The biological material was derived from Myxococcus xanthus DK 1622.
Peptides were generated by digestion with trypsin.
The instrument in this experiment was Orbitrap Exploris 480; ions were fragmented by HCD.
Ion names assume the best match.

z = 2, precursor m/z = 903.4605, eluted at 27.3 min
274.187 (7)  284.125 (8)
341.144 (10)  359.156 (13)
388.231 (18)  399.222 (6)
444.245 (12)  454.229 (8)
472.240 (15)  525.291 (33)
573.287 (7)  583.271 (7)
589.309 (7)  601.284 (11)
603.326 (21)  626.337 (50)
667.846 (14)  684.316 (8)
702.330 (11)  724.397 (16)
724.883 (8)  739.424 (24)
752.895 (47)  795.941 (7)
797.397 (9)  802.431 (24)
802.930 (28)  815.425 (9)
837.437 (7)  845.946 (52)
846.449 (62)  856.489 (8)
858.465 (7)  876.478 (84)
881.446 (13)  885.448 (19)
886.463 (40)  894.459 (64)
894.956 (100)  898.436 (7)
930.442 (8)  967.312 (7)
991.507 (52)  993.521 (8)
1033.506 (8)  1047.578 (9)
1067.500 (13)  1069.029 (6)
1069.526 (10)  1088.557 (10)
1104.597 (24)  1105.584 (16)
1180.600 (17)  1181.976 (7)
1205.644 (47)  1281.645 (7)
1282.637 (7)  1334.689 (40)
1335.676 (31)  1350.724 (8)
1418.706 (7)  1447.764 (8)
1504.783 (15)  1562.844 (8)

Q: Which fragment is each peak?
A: y2 +VR 274.187; y3 +N 388.231; y4 +H 525.291; y5 +T 626.337; y6 +L 739.424; y7 +H 876.478; y8 +D 991.507; y9 +L 1104.597; y10 +T 1205.644; y10²⁺ 603.326; y11 +E 1334.689; y11²⁺ 667.846; y12 +L 1447.764; y12²⁺ 724.397; y13 +G 1504.783; y13²⁺ 752.895; y14²⁺ +V 802.431; y15²⁺ +S 845.946; b4 359.156; b5 +L 472.240; b6 +E 601.284; b7 +T 702.330; b8 +L 815.425; b9 +D 930.442; b10 +H 1067.500; b11 +L 1180.600; b12 +T 1281.645; b13 +H 1418.706; y7-H2O 858.465; y15-NH3²⁺ 837.437; b3-H2O 284.125; b4-H2O 341.144; b5-H2O 454.229; b6-H2O 583.271; b7-H2O 684.316; b8-H2O 797.397; a5 444.245; a6 573.287; precursor-H2O²⁺ 894.459; precursor-NH3²⁺ 894.956; internal VGLE 399.222; y14²⁺ isotope 802.930; y15²⁺ isotope 846.449

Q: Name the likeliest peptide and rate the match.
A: N(deam)SVGLETLDHLTHNVR, probability 99%

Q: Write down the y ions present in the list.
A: y2, y3, y4, y5, y6, y7, y8, y9, y10, y11, y12, y13, y14 and y15.

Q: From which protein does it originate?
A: 4-hydroxyphenylpyruvate dioxygenase (hppD, Q1D8M0), residues 154 to 169.

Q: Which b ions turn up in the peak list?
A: b4, b5, b6, b7, b8, b9, b10, b11, b12 and b13.